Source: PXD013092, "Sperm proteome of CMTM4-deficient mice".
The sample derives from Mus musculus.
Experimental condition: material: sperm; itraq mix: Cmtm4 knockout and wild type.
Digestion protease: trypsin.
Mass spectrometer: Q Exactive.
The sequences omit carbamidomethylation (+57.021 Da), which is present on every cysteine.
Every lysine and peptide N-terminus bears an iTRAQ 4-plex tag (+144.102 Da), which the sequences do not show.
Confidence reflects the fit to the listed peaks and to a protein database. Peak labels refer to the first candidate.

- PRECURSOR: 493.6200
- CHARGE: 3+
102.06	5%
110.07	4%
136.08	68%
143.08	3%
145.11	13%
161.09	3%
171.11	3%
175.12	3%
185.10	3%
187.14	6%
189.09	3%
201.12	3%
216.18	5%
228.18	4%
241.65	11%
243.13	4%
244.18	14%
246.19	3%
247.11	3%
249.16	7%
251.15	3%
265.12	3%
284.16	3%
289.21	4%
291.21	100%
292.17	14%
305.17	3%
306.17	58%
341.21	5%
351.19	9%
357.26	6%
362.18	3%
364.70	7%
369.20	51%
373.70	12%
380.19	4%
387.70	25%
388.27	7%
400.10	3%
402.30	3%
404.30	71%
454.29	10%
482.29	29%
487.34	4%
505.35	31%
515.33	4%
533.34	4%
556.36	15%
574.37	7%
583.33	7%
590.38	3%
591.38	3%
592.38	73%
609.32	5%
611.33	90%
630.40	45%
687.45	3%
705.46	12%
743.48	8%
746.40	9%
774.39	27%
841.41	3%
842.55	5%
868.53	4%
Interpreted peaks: 291.21: y1, 611.33: b4, 592.38: y4, 404.30: y2, 136.08: Y immonium, 306.17: b4^2+, 369.20: b2, 505.35: y3, 482.29: b3, 774.39: b5, 387.70: b5^2+, 145.11: tag ion, 705.46: y5, 241.65: b3^2+, 454.29: a3, 746.40: a5, 351.19: b2-H2O, 574.37: y4-H2O, 583.33: a4, 341.21: a2, 102.06: E immonium, 487.34: y3-H2O, 868.53: y6, 110.07: H immonium, 380.19: int. HLE, 243.13: int. LE, 189.09: int. ST, 161.09: int. ST-CO, 251.15: int. HL, 185.10: b2^2+, 687.45: y5-H2O, 201.12: int. LS, 362.18: int. HLE-H2O
Rank 1: SHLEYLSTLK, probability 99%
Elemental formula: C62[13C]6H111N15[15N]2O19
Calculated monoisotopic mass: 1477.8384 Da
Mass error: -0.2 ppm
Protein: Amino acid transporter heavy chain SLC3A2 (Slc3a2, P10852)
Protein positions: 139-148
Observed mass: 1477.838 Da
Stretches of unproven order: S1-H2